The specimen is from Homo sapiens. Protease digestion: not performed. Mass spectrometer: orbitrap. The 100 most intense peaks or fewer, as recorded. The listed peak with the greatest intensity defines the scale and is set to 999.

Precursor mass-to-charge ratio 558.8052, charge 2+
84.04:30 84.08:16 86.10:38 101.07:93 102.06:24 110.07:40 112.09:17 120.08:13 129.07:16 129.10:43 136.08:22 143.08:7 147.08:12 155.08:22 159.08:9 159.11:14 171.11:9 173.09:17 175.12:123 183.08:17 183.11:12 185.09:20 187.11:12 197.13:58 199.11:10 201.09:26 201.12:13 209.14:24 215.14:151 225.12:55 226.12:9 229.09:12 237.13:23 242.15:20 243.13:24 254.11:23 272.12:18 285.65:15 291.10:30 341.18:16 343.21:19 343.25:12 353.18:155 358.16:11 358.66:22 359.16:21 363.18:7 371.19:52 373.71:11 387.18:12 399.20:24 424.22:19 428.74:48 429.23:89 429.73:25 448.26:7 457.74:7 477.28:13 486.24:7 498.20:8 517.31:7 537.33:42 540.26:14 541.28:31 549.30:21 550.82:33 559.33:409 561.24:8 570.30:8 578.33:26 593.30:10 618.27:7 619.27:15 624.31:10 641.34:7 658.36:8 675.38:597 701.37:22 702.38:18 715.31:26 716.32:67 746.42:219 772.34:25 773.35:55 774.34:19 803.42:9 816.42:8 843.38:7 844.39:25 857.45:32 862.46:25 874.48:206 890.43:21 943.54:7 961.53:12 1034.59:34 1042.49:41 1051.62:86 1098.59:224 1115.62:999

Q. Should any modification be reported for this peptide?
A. None to report.

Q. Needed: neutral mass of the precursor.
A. Multiplying (m/z − 1.00728) by 2 gives a neutral mass of 1115.596 Da.

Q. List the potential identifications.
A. EIQAPTSSKR [almost certain, 99%]

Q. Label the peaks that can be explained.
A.
84.04 → immonium E-H2O
84.08 → immonium K-NH3
86.10 → immonium L/I
101.07 → immonium Q
102.06 → a1
112.09 → immonium R-NH3
171.11 → int(PT-CO)
175.12 → y1
199.11 → int(PT)
215.14 → a2
225.12 → b2-H2O
242.15 → int(IQ)
243.13 → b2
353.18 → b3-H2O
371.19 → b3
373.71 → y7++
424.22 → b4-H2O
428.74 → y8-H2O++
429.23 → y8-NH3++
477.28 → y4
578.33 → y5
658.36 → y6-NH3
675.38 → y6
746.42 → y7
857.45 → y8-NH3
874.48 → y8

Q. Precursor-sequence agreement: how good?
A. By calculation the m/z is 558.8040, which means an error of +2.1 ppm.

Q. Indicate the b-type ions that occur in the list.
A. b2 and b3.